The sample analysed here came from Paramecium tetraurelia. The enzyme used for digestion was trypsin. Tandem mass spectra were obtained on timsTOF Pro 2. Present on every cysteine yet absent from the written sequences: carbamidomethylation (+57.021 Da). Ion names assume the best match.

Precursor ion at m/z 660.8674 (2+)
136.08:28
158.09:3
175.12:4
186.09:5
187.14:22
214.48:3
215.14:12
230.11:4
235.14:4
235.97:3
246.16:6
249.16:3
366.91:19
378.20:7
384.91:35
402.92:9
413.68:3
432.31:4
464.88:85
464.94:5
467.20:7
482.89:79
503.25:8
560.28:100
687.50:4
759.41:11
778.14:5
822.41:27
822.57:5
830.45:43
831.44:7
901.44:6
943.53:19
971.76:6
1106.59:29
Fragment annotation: imm(Y) = 136.08; y1-NH3 = 158.09; y1 = 175.12; a2 = 187.14; b2 = 215.14; b3 = 378.20; y6 = 759.41; y7 = 830.45; y8 = 943.53; y9 = 1106.59
Best match: TIYLANQQTLR, 99%
Modifications: none
Calculated monoisotopic mass: 1319.7197 Da
Mass error: +0.4 ppm
Share of listed intensity explained: 29%
Bonds covered: 5 of 10
Measured neutral mass: 1319.720 Da
Order taken from the database: T1-I2, N6-L10